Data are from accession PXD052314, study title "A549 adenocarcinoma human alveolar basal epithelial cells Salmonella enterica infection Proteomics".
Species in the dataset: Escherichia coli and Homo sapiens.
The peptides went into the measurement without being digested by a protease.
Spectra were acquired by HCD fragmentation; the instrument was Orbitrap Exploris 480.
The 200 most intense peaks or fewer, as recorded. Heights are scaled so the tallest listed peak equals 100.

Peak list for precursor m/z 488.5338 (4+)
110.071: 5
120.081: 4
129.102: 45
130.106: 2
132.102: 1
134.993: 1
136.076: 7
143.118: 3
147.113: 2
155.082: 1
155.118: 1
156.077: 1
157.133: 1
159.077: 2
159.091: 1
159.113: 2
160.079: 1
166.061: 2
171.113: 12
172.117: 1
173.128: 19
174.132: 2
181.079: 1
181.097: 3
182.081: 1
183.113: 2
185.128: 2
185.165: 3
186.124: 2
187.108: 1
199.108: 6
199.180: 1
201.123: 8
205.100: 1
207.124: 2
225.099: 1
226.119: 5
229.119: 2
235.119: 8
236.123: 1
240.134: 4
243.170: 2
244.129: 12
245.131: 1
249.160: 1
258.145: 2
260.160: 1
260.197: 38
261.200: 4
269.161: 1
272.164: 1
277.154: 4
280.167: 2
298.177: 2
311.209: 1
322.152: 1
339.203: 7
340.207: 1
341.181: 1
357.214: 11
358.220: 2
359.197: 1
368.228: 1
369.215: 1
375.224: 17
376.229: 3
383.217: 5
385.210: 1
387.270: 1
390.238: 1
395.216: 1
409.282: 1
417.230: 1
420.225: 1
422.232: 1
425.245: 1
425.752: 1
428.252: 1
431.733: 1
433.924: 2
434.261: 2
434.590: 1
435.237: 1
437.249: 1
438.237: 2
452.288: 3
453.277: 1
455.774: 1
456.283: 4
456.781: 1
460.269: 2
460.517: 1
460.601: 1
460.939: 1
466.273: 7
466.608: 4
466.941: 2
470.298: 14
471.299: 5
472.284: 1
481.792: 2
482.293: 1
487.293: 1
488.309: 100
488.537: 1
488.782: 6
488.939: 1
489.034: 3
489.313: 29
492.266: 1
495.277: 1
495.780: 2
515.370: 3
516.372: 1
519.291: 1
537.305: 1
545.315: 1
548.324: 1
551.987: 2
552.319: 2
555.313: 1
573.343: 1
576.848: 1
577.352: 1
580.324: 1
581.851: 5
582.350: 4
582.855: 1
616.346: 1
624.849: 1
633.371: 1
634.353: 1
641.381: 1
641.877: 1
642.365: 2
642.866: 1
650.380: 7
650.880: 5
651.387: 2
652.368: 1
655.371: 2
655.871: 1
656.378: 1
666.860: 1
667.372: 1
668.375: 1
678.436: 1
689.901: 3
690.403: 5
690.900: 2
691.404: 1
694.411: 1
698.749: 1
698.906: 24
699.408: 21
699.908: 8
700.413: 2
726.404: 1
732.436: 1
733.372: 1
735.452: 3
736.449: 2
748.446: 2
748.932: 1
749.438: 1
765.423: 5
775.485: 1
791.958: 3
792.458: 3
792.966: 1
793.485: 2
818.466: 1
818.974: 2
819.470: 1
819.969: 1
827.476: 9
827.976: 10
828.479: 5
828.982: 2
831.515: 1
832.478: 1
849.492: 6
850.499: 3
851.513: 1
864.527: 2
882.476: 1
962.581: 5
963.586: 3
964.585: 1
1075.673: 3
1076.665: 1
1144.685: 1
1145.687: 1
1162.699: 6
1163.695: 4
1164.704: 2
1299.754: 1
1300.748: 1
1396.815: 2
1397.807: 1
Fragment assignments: [(698.906, "y12++"), (699.408, "y12++ 13C"), (171.113, "a2"), (357.214, "int VASV"), (827.976, "y15++ 13C"), (827.476, "y15++"), (699.908, "y12++ 13C2"), (466.273, "y12+++"), (136.076, "Imm-Y"), (650.380, "y11++"), (199.108, "b2"), (1162.699, "y10"), (849.492, "y7"), (110.071, "Imm-H"), (650.880, "y11++ 13C"), (581.851, "y10++"), (962.581, "y8"), (828.479, "y15++ 13C2"), (690.403, "y12-NH3++"), (466.608, "y12+++ 13C"), (1163.695, "y10 13C"), (582.350, "y10++ 13C"), (240.134, "int VAS-H2O"), (181.097, "b2-H2O"), (791.958, "y14++"), (735.452, "y6"), (792.458, "y14++ 13C"), (515.370, "y4"), (689.901, "y12-H2O++"), (850.499, "y7 13C"), (963.586, "y8 13C"), (1075.673, "y9"), (690.900, "y12-NH3++ 13C"), (700.413, "y12++ 13C3"), (552.319, "y15+++ 13C"), (748.446, "y13++"), (481.792, "y8++"), (818.974, "y15-NH3++"), (651.387, "y11++ 13C2"), (466.941, "y12+++ 13C2"), (358.220, "int VASV 13C"), (280.167, "b3-H2O"), (551.987, "y15+++"), (828.982, "y15++ 13C3"), (433.924, "y11+++"), (1396.815, "y12"), (258.145, "int VAS"), (434.261, "y11+++ 13C"), (1164.704, "y10 13C2"), (438.237, "b5-H2O"), (736.449, "y6 13C"), (298.177, "b3"), (1397.807, "y12 13C"), (322.152, "int PHS"), (641.877, "y11-NH3++"), (369.215, "b4"), (387.270, "y3"), (537.305, "b6-H2O"), (132.102, "y1"), (818.466, "y15-H2O++"), (641.381, "y11-H2O++"), (832.478, "y7-NH3"), (488.537, "parent++++"), (634.353, "b7-H2O"), (1144.685, "y10-H2O"), (819.969, "y15-NH3++ 13C2"), (428.252, "int SIIN"), (582.855, "y10++ 13C2"), (1299.754, "y11"), (425.245, "y7++"), (555.313, "b6"), (1145.687, "y10-H2O 13C"), (964.585, "y8 13C2"), (435.237, "int PHSI"), (792.966, "y14++ 13C2"), (691.404, "y12-NH3++ 13C2"), (368.228, "y6++"), (1300.748, "y11 13C"), (573.343, "y10-NH3++"), (482.293, "y8++ 13C"), (395.216, "b8++"), (652.368, "b7"), (172.117, "a2 13C"), (678.436, "y5"), (516.372, "y4 13C"), (495.277, "b10++"), (819.470, "y15-NH3++ 13C")]
Candidate: PTVASVPHSIINGYKRVL
Reliability: firm
PTMs: none | Chemical formula: C89H147N25O24 | Calculated mass: 1950.1051 Da | Explained intensity: 38% | Bond coverage: 15 of 17 | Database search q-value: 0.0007 | Stretches of unproven order: P1-T2, R16-V17